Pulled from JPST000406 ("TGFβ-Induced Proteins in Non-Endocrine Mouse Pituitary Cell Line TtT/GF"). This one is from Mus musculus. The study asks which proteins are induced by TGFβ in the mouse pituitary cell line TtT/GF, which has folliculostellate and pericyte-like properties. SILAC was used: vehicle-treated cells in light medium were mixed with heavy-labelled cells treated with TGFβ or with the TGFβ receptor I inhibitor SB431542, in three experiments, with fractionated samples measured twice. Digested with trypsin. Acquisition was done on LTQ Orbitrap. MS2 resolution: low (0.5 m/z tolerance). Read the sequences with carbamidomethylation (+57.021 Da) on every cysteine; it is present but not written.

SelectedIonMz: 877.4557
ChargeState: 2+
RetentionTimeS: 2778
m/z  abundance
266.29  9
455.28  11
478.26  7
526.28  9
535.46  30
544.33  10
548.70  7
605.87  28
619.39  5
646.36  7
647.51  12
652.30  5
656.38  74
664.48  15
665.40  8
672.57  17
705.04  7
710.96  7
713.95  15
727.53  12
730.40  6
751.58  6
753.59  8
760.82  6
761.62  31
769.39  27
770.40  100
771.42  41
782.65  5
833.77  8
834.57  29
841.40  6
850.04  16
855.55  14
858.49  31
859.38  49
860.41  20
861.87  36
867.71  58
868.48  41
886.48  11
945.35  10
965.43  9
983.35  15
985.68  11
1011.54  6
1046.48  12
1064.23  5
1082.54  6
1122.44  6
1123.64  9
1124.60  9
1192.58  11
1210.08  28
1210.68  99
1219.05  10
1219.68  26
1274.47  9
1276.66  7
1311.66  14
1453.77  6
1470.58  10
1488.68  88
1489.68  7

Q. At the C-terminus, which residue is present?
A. Lysine, i.e. K.

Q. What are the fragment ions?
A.
mz,ion
266.29,y2 +LK(+6)
478.26,y4 +PD
535.46,y5 +G
672.57,y6 +H
886.48,y8 +DV
985.68,y9 +V
1210.68,y11 +PQ
605.87,y11 2+
1311.66,y12 +T
656.38,y12 2+
713.95,y13 2+ +D
770.40,y14 2+ +I
544.33,b5
769.39,b7 +PQ
983.35,b9 +VD
1082.54,b10 +V
1219.68,b11 +H
1276.66,b12 +G
1488.68,b14 +PD
753.59,y7-H2O
1192.58,y11-H2O
647.51,y12-H2O 2+
705.04,y13-H2O 2+
761.62,y14-H2O 2+
526.28,b5-H2O
751.58,b7-H2O
965.43,b9-H2O
1470.58,b14-H2O
1489.68,b14 13C

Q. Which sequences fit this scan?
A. VDIDTPQVDVHGPDLK(+6)
Confidence: high, 99%

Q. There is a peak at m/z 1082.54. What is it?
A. You are looking at b10 at m/z 1082.54, which corresponds to the first 10 residues (VDIDTPQVDV), charge 1+.

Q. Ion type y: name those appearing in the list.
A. y2, y4, y5, y6, y8, y9, y11, y12, y13 and y14.

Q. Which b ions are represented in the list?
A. b5, b7, b9, b10, b11, b12 and b14.